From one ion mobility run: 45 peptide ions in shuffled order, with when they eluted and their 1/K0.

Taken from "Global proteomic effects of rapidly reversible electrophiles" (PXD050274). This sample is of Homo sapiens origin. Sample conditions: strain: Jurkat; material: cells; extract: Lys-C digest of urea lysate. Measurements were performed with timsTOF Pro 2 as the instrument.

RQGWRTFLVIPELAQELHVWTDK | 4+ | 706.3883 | 47.5 min | 0.984
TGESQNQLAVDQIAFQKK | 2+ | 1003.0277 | 28.7 min | 1.204
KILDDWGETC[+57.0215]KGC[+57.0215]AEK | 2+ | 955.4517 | 23.3 min | 1.133
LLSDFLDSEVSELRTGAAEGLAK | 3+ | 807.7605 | 46.0 min | 0.973
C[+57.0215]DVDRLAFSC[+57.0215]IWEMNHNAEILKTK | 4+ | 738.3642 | 38.6 min | 0.959
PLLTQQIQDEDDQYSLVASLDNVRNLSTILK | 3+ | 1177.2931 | 49.8 min | 1.237
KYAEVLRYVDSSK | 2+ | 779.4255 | 25.7 min | 1.088
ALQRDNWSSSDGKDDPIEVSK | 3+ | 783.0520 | 24.1 min | 0.950
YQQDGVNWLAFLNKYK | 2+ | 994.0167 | 43.9 min | 1.182
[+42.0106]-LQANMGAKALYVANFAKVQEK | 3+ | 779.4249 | 42.6 min | 1.048
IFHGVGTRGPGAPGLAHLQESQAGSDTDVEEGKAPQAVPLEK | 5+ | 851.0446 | 28.4 min | 1.075
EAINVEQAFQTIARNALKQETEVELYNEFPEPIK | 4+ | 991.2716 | 51.6 min | 1.150
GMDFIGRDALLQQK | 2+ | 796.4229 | 33.5 min | 1.100
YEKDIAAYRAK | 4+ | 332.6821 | 17.4 min | 0.712
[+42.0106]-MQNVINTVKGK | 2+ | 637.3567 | 34.0 min | 0.988
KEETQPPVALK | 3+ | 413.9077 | 20.1 min | 0.803
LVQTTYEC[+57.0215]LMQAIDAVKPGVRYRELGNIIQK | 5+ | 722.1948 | 43.7 min | 0.946
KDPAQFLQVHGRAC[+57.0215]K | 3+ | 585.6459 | 21.0 min | 0.867
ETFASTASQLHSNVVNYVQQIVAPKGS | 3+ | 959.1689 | 44.5 min | 1.016
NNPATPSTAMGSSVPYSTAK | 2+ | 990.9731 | 26.3 min | 1.150
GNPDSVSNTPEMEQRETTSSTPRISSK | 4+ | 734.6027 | 21.7 min | 0.958
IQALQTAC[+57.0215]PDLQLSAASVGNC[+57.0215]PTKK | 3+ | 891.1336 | 32.0 min | 1.116
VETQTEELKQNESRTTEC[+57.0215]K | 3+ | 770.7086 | 17.0 min | 0.954
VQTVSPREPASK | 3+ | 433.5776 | 15.4 min | 0.780
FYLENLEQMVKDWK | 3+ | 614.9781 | 46.8 min | 0.890
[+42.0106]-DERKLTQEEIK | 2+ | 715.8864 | 25.5 min | 1.020
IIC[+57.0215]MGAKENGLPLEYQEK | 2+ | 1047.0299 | 30.9 min | 1.242
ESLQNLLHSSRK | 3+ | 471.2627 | 25.0 min | 0.762
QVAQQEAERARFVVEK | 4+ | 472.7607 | 22.4 min | 0.792
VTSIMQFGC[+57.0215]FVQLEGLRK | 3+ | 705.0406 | 43.4 min | 0.937
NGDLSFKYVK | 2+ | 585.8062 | 25.4 min | 0.929
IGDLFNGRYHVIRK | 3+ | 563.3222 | 25.6 min | 0.846
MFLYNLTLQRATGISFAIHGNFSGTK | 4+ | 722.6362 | 43.1 min | 0.984
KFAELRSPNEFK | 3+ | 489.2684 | 23.3 min | 0.841
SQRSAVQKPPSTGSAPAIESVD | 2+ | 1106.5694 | 23.3 min | 1.193
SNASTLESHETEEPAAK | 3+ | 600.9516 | 17.6 min | 0.841
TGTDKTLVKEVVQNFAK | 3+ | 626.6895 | 33.1 min | 0.915
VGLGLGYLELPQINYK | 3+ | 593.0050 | 46.5 min | 0.850
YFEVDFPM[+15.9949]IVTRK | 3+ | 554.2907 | 38.4 min | 0.827
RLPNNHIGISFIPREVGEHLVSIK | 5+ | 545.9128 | 34.8 min | 0.878
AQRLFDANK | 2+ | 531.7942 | 18.8 min | 0.855
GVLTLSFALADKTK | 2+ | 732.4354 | 37.3 min | 1.085
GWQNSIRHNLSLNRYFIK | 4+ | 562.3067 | 32.0 min | 0.836
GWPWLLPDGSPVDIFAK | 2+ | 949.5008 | 53.9 min | 1.156
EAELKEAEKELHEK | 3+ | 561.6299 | 21.0 min | 0.846